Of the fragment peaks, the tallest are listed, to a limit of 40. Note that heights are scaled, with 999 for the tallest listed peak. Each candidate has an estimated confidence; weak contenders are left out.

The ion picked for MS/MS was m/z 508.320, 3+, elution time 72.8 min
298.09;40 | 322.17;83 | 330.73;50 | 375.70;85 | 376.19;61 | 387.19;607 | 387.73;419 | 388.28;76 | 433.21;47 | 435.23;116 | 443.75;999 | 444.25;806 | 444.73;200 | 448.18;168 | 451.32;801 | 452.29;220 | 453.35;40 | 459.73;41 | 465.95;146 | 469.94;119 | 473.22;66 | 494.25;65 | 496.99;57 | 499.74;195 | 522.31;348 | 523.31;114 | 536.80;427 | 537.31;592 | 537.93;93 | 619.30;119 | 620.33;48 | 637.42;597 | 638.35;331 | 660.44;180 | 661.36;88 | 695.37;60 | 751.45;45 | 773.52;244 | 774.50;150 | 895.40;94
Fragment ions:
- 451.32: y(1)
- 522.31: y(2)
- 637.42: y(3)
- 375.70: y(4) 2+
- 433.21: b(1)
- 660.44: b(4)
- 330.73: b(4) 2+
- 773.52: b(5)
- 387.19: b(5) 2+
- 443.75: b(6) 2+
- 537.31: b(8) 2+
- 452.29: y(1) iso1
- 523.31: y(2) iso1
- 638.35: y(3) iso1
- 661.36: b(4) iso1
- 774.50: b(5) iso1
Proposed sequence: [TMTpro]-QVGALLDAK[TMTpro]
Probability: 99%
Could also be: none close
PTMs: a TMTpro tag on the N-terminus and a TMTpro tag on K9
Elemental formula: C56[13C]14H121N13[15N]4O19
Monoisotopic mass: 1521.9376 Da
Matched intensity: 60%
Backbone bonds with an ion: 6 of 8
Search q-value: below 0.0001
Measured neutral mass: 1521.938 Da
Residues the ladder does not order: V2-A4

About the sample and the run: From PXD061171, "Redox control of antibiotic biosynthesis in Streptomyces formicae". Sample species: Streptomyces formicae. Conditions of this sample: material: whole-cell biomass; medium: SFM agar; time: 5 days growth. Cleaved with trypsin. The mass spectrometer used was Orbitrap Eclipse, with CID as the fragmentation method. Low-resolution MS/MS; allow 0.5 m/z on fragment masses.